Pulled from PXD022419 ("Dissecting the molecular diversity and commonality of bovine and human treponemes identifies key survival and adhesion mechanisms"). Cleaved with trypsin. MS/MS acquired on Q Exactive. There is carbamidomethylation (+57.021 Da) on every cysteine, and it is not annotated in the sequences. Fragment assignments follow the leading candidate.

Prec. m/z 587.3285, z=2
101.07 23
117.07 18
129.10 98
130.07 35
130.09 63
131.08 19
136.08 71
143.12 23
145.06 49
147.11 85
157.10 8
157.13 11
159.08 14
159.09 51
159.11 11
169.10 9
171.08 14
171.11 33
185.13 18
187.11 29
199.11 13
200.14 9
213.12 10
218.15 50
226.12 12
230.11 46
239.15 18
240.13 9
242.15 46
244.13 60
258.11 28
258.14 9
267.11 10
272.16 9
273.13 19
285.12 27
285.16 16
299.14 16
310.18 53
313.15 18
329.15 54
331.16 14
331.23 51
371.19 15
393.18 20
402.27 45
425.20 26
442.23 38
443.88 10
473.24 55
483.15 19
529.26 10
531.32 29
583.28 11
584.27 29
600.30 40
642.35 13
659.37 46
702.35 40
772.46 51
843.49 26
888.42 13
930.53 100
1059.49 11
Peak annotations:
101.07,imm. Q
117.07,a2
129.10,y1-H2O
130.09,y1-NH3
145.06,b2
147.11,y1
200.14,y2-H2O
218.15,y2
226.12,b3-H2O
240.13,internal-VSA-H2O
244.13,b3
258.14,internal-VSA
272.16,internal-SAL
313.15,b4-H2O
329.15,internal-QEA
331.16,b4
331.23,y3
371.19,internal-LQE
402.27,y4
442.23,internal-ALQE
531.32,y5
642.35,y6-NH3
659.37,y6
772.46,y7
843.49,y8
930.53,y9
Peptide candidates:
- SGVSALQEALAK [very strong, 99%]
PTMs: none; Mass error: +2.0 ppm; Explained intensity: 52%; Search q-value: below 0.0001; Precursor neutral mass: 1172.642 Da; Stretches of unproven order: S1-G2
Probable second peptide in the scan: LGNWTQYYK (2+), giving b2 171.11, b3 285.16, y2 310.18, y3 473.24, y5 702.35, y6 888.42, y8 1059.49